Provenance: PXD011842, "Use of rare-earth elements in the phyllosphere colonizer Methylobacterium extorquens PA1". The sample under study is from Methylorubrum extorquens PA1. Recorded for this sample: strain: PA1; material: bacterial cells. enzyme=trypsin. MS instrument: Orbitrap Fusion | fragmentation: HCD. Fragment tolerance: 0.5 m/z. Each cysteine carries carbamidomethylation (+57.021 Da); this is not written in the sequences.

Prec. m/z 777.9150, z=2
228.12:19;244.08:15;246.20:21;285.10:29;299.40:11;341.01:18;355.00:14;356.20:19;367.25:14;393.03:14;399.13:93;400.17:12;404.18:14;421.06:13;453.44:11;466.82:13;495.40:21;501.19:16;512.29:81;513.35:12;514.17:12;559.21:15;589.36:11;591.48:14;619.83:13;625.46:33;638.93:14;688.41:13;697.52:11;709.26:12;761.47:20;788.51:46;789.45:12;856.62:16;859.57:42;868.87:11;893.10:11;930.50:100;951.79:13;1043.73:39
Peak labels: 246.20 y2, 501.19 y5, 788.51 y8, 859.57 y9, 930.50 y10, 1043.73 y11, 285.10 b3, 399.13 b4, 512.29 b5, 625.46 b6, 228.12 y2-H2O, 495.40 b5-NH3, 400.17 b4 isotope, 513.35 b5 isotope, 789.45 y8 isotope
ID: [+43.0058]-GALNIIAAGDDAAIAR - 0.85; else something unlisted - 0.15
Modifications: carbamylation on the N-terminus
Matched intensity: 63%
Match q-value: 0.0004
Observed mass: 1553.815 Da
Stretches of unproven order: G1-L3, G9-D11, A12-I14, A15-R16